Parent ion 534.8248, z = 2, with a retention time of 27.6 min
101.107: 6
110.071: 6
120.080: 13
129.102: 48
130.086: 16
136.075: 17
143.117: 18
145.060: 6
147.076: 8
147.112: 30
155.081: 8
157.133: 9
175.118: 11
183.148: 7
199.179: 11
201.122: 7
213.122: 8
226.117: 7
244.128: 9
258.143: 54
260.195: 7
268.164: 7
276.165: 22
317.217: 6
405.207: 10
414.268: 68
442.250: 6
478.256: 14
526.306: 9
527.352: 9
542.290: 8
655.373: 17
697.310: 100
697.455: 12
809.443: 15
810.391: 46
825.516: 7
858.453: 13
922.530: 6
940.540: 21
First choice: KDQGIIPGIK (firm)
Mods: none | Molecular formula: C48H85N13O14 | Precursor error: +1.1 ppm | Matched intensity: 44% | Backbone bonds with an ion: 8 of 9 | Measured neutral mass: 1067.635 Da | Stretches of unproven order: G4-I5
Interpreted peaks:
y1: 147.112
y2: 260.195
y3: 317.217
y4: 414.268
y5: 527.352
y7: 697.455
y8: 825.516
y9: 940.540
b2: 244.128
b5: 542.290
b6: 655.373
b8: 809.443
b9: 922.530
y1-H2O: 129.102
y1-NH3: 130.086
b2-H2O: 226.117
a1: 101.107
precursor-NH3++: 526.306
int. IPG: 268.164

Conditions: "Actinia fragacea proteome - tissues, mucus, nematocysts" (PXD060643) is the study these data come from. The sample was obtained from Actinia fragacea. Sample details: extract: SDT buffer protein extract, trypsin digest. The peptides result from digestion with trypsin. Spectra were acquired on Q Exactive HF.